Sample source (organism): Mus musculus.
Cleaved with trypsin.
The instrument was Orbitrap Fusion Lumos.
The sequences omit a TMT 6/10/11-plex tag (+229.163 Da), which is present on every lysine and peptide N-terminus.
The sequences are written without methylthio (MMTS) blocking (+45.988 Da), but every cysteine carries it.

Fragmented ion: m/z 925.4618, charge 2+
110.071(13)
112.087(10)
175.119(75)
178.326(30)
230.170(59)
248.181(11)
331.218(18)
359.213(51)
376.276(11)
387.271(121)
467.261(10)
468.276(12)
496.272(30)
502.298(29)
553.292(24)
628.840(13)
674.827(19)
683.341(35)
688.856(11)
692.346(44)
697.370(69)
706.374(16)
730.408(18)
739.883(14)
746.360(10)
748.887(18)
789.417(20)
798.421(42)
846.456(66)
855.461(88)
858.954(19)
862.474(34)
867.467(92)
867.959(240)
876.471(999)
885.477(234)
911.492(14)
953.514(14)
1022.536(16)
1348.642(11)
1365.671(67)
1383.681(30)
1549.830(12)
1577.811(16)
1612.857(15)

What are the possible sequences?
EHGPFRS[Phospho]VEDLVR [99%]

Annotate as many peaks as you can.
imm. H = 110.071; imm. R-NH3 = 112.087; y(1) = 175.119; intact tag = 230.170; a(1) = 331.218; b(1) = 359.213; y(3) = 387.271; a(2) = 468.276; b(2) = 496.272; y(4) = 502.298; b(3) = 553.292; y(11)-H3PO4++ = 628.840; b(10)-H3PO4++ = 683.341; y(12)-H3PO4++ = 697.370; y(6) = 730.408; b(11)-H3PO4++ = 739.883; y(12)++ = 746.360; b(12)-H3PO4++ = 789.417; p-H3PO4++ = 876.471; b(6) = 953.514; b(7)-H3PO4 = 1022.536; b(10)-H3PO4 = 1365.671

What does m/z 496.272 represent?
That peak, m/z 496.272, is b(2): the first 2 residues (EH), charge 1+.

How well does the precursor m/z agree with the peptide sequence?
Expected m/z 925.4616; deviation +0.2 ppm.